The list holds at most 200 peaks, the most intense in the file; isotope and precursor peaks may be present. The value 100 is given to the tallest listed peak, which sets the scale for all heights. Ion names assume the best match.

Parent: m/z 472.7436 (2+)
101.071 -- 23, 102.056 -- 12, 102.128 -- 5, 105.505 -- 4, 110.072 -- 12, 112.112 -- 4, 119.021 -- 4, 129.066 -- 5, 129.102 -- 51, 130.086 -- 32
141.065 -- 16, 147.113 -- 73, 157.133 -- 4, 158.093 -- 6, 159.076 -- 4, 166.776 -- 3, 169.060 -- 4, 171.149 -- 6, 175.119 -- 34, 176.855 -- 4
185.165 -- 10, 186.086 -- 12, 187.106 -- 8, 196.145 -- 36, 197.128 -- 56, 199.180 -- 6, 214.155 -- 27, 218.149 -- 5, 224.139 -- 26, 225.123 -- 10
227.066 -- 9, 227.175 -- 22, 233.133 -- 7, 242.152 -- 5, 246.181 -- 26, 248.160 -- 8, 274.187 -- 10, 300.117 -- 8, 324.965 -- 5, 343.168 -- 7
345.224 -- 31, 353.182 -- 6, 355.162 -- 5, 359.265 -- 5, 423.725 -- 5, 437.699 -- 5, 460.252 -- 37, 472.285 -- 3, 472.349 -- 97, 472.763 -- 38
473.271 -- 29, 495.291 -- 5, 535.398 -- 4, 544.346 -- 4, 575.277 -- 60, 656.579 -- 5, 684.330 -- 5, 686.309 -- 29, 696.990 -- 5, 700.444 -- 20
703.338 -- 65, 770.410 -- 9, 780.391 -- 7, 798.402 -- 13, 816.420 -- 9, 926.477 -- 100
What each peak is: y1 +R = 175.119, y2 +V = 274.187, y3 +A = 345.224, y4 +D = 460.252, y5 +D = 575.277, y6 +Q = 703.338, y7 +L = 816.420, b2 +QL = 242.152, y1-NH3 = 158.093, y6-NH3 = 686.309, y6-H2O++ = 343.168, y7-H2O = 798.402, b2-H2O = 224.139, b2-NH3 = 225.123, b3-NH3 = 353.182, a1 = 101.071, a2 = 214.155
Leading candidate: QLQDDAVR (0.99)
Molecular formula: C38H65N13O15
Theoretical neutral mass: 943.4723 Da
Explained intensity: 33%
Backbone bonds with an ion: 7 of 7
Protein's organism: Danio rerio
Observed mass: 943.473 Da
Order taken from the database: none

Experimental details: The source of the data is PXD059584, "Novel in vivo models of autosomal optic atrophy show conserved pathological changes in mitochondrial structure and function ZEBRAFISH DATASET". Taxonomy: Danio rerio. Sample details: material: larval heads. Protease for the digest: trypsin. Acquired on Q Exactive. Fragment m/z values are singly charged equivalents where a charge could be assigned, and as recorded otherwise.